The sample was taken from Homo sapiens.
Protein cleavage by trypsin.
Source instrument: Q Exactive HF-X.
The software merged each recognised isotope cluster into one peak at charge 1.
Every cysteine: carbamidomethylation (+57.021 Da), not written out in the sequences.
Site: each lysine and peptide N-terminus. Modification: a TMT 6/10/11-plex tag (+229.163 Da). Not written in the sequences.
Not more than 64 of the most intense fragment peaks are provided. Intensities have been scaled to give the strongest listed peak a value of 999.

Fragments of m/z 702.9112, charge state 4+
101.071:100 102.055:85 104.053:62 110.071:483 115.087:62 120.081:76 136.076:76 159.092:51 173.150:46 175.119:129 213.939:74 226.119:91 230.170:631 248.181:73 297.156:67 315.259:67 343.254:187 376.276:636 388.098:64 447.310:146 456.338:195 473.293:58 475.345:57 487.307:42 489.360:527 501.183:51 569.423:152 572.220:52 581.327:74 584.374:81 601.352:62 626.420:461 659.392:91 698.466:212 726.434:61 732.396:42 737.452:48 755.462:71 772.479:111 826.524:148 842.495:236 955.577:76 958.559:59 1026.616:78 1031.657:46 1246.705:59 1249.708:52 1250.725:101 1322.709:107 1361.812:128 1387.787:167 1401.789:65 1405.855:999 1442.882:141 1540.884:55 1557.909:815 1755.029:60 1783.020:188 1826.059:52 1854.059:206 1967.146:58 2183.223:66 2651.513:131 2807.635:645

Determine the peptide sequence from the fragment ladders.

The 4+ precursor ion, m/z 702.9112, has neutral mass 2807.616 Da.

The y ions, taken from the C-terminus, build up from water plus a proton (19.018):
y1 376.276: +357.258 = K(+229.16)
y2 489.360: +113.084 = L/I
y3 626.420: +137.060 = H
y4 755.462: +129.042 = E
y5 842.495: +87.033 = S
y6 955.577: +113.082 = L/I
y7 1026.616: +71.039 = A
Intact peptide (MH+) less the final y ion: 1782.01 = a gap of unknown composition

Starting from a proton (1.007), the b series reads from the N-terminus:
b1 343.254: +342.247 = L/I with the terminal +229.16
b2 456.338: +113.084 = L/I
b3 569.423: +113.085 = L/I
b4 698.466: +129.043 = E
b5 826.524: +128.058 = Q
b 1442.882: +616.358 = a gap of unknown composition
b 1557.909: +115.027 = D
b 1783.020: +225.111 = a gap that could be P + Q
b 1854.059: +71.039 = A
b 1967.146: +113.087 = L/I
b 2183.223: +216.077 = a gap that could be D + T, or E + S
MH+ minus water minus the last b ion: 607.39 = a gap of unknown composition

The steps fix LLLEQ{616.358}D{225.111}ALSEHLK, where a mass stands for residues that they leave open. Read L as L or I.

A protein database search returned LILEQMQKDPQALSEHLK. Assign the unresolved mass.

MQK[TMT6plex] weighs 616.357, for the gap of 616.358.
PQ weighs 225.111, for the gap of 225.111.
The peptide's calculated mass is 2807.619 Da.

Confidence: 0.99
Fragment ions: 1557.909 b_9; 376.276 y_1; 230.170 tag ion; 489.360 y_2; 110.071 immonium H; 626.420 y_3; 842.495 y_5; 698.466 b_4; 1854.059 b_12; 456.338 b_2; 1783.020 b_11; 343.254 b_1; 569.423 b_3; 826.524 b_5; 1442.882 b_8; 101.071 immonium Q; 226.119 int. PQ; 102.055 immonium E; 1026.616 y_7; 955.577 y_6; 755.462 y_4; 315.259 a_1; 297.156 int. PQA; 2183.223 b_15; 104.053 immonium M; 601.352 int. QKD; 1755.029 a_11; 473.293 int. KD; 1967.146 b_13; 1540.884 b_9-NH3; 1826.059 a_12; 737.452 y_4-H2O; 732.396 int. MQKD